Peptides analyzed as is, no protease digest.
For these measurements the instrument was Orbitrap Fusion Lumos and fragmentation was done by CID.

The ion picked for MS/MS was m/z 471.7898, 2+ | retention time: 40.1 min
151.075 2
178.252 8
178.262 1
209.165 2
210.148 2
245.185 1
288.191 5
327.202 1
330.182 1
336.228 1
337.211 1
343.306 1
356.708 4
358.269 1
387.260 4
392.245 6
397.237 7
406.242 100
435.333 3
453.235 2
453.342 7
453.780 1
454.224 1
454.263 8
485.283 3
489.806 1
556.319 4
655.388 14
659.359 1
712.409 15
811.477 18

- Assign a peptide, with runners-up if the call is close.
  RQTVAVGVI
Conf.: very high, 99%

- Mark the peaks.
  y3 288.191; VAVG internal 327.202; b7²⁺ 356.708; y4 387.260; b8-H2O²⁺ 397.237; b8²⁺ 406.242; b4 485.283; b5 556.319; b6 655.388; b7 712.409; b8 811.477